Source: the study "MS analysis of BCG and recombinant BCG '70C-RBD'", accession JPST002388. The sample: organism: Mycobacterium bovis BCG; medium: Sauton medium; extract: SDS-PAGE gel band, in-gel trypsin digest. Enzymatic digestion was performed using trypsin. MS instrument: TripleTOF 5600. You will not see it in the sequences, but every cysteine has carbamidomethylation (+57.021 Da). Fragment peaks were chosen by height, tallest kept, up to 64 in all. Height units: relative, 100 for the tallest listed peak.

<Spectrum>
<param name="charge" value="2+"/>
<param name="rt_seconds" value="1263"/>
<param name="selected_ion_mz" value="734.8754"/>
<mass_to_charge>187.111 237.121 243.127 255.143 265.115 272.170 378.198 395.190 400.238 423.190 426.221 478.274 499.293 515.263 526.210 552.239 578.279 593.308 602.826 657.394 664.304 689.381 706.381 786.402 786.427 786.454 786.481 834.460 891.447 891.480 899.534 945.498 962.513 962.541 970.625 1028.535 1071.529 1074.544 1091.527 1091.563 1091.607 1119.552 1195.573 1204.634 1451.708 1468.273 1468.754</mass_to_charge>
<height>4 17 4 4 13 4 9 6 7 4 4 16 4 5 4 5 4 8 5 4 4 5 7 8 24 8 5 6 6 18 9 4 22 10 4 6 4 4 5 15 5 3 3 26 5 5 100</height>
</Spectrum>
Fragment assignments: 478.27 y4 | 593.31 y5 | 706.38 y6 | 834.46 y7 | 891.48 y8 | 962.51 y9 | 1091.56 y10 | 1204.63 y11 | 602.83 y11 2+ | 265.12 b2 | 378.20 b3 | 578.28 b5 | 1195.57 b11 | 945.50 y9-NH3 | 1074.54 y10-NH3 | 237.12 a2 | 1468.75 parent
Candidate: TYLEAGQIDGFVR
Chance of being right: 99%
Other contenders: none
Mods: none
Formula: C66H101N17O21
Monoisotopic mass: 1467.7358 Da
Error: +0.3 ppm
Stretches of unproven order: T1-Y2, G10-F11, V12-R13